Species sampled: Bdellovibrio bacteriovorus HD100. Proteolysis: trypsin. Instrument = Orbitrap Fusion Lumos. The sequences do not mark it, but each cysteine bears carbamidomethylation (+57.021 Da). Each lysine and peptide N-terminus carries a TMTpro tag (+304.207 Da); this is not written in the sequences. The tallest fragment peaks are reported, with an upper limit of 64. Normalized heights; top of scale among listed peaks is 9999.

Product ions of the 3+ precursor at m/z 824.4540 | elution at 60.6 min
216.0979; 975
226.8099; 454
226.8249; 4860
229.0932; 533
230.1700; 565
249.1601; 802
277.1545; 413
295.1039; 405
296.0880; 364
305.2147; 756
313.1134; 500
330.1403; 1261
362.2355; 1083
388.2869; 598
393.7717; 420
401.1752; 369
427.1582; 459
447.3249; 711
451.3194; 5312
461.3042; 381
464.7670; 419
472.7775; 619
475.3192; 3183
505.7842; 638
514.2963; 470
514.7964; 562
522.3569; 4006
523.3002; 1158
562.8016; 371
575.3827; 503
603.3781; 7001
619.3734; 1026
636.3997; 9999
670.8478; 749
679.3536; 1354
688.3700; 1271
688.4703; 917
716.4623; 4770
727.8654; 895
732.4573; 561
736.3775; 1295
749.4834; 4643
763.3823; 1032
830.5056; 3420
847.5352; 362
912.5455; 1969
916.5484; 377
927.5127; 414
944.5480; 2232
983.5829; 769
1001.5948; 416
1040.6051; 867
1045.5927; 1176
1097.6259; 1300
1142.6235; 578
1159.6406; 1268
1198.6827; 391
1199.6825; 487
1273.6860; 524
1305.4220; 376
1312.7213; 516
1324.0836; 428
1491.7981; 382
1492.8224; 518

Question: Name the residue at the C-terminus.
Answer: K = lysine.

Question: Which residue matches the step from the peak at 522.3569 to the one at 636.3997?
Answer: The gap amounts to 114.0428; the matching residue is asparagine (N) at residue mass 114.0429.

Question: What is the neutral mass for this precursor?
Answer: Computed: 2470.340 Da. Method: (m/z − 1.00728) × 3.

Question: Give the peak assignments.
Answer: 636.3997: y_3+; 603.3781: b_3+; 451.3194: y_1+; 716.4623: b_4+; 749.4834: y_4+; 522.3569: y_2+; 830.5056: b_5+; 475.3192: b_2+; 944.5480: b_6+; 912.5455: y_5+; 1097.6259: y_8+; 1159.6406: b_8+; 330.1403: internal NNT; 1045.5927: b_7+; 362.2355: b_1+; 619.3734: y_3-NH3+; 216.0979: internal NT; 688.4703: a_4+; 1040.6051: y_7+; 249.1601: internal YI-CO; 983.5829: y_6+; 305.2147: intact tag; 447.3249: a_2+; 732.4573: y_4-NH3+; 229.0932: internal NN; 1273.6860: b_9+; 1312.7213: y_10+; 575.3827: a_3+; 1199.6825: y_9+ isotope; 927.5127: b_6-NH3+; 277.1545: internal YI; 1198.6827: y_9+; 916.5484: a_6+

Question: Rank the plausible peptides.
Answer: GIQINNTNNTGGAYINAK, probability 0.99

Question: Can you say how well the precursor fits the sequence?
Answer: Since the calculated m/z is 824.4548, the error works out to -1.0 ppm.

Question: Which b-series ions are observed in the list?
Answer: b1, b2, b3, b4, b5, b6, b7, b8 and b9.

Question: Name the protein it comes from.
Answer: Cell wall surface anchor family protein (Bd1712, Q6MMC4), residues 888 to 905.

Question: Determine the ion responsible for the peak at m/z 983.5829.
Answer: mz=983.5829; ion=y_6+; description=the last 6 residues (AYINAK), charge 1+